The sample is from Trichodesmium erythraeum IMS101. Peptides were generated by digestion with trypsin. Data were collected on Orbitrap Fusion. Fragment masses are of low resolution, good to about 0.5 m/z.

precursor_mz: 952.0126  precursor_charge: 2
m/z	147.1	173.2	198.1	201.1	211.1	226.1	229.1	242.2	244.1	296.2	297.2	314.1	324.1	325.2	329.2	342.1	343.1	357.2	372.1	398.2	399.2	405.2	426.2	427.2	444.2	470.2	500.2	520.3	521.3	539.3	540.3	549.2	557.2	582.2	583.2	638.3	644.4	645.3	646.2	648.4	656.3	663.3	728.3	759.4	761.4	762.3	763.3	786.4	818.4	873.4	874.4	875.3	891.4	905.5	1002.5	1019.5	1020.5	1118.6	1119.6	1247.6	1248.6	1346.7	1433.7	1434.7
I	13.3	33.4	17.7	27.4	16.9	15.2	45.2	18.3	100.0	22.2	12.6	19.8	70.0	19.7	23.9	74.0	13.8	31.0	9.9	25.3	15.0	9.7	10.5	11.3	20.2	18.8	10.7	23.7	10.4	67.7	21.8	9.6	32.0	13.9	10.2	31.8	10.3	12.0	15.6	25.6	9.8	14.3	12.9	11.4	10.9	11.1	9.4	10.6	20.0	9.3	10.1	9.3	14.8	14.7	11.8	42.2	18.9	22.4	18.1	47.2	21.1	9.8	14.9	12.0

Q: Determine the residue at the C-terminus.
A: That is lysine (K).

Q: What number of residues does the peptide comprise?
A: 17 amino acid residues.

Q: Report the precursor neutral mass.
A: 1902.011 Da = 2 × (m/z − 1.00728).

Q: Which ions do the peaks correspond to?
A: 147.1: y1 +K, 244.1: y2 +P, 357.2: y3 +L, 520.3: y4 +Y, 648.4: y5 +Q, 761.4: y6 +L, 818.4: y7 +G, 905.5: y8 +S, 1019.5: y9 +N, 1118.6: y10 +V, 1247.6: y11 +E, 1346.7: y12 +V, 1433.7: y13 +S, 229.1: b2 +(ac)-VS, 342.1: b3 +I, 470.2: b4 +Q, 557.2: b5 +S, 656.3: b6 +V, 226.1: y2-H2O, 1002.5: y9-NH3, 211.1: b2-H2O, 324.1: b3-H2O, 539.3: b5-H2O, 638.3: b6-H2O, 201.1: a2, 314.1: a3, 521.3: y4 13C, 1020.5: y9 13C, 1119.6: y10 13C, 1248.6: y11 13C, 1434.7: y13 13C

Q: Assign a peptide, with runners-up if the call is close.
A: (ac)-VSIQSVEVNSGLQYLPK
Match confidence: firm

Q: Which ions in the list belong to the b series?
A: b2, b3, b4, b5 and b6.

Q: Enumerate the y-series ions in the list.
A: y1, y2, y3, y4, y5, y6, y7, y8, y9, y10, y11, y12 and y13.

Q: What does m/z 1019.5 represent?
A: m/z 1019.5 represents y9, namely the last 9 residues (NSGLQYLPK), charge 1+.

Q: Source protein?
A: Diaminopimelate decarboxylase (lysA, Q112C4), residues 2 to 18.